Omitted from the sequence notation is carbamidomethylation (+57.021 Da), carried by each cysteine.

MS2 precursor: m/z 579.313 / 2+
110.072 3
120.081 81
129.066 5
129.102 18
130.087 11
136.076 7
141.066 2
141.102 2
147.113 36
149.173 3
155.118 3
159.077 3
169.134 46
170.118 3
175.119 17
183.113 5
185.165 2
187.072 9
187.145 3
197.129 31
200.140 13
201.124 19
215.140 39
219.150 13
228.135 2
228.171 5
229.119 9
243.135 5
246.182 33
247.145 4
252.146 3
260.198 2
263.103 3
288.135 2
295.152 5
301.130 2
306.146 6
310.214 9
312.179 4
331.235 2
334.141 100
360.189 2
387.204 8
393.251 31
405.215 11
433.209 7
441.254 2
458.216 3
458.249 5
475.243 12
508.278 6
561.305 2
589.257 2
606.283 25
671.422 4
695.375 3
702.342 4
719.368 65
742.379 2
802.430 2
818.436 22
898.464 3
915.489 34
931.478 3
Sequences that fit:
1) EIPVLMYHR (toss-up)
2) EIPVIMYHR (toss-up)
Observed mass: 1156.611 Da
Peaks accounted for (best match):
110.072: immonium H
136.076: immonium Y
175.119: y1
215.140: a2
243.135: b2
295.152: y2-NH3
310.214: internal IPV
312.179: y2
360.189: y5^2
441.254: internal PVLM
458.216: y3-NH3
458.249: y7^2
475.243: y3
589.257: y4-NH3
606.283: y4
702.342: y5-NH3
719.368: y5
818.436: y6
898.464: y7-NH3
915.489: y7

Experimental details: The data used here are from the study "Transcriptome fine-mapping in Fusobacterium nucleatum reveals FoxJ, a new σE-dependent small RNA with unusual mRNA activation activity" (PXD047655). The analysed material came from Fusobacterium nucleatum subsp. nucleatum ATCC 23726. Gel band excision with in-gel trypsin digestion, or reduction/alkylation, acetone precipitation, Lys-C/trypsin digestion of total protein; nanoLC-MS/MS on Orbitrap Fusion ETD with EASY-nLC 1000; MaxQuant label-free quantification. The sample: strain: ATCC 23726; material: cells; genome: NZ_CP028109.1. Cleavage enzyme: trypsin. Instrument: Orbitrap Fusion; fragmentation: HCD.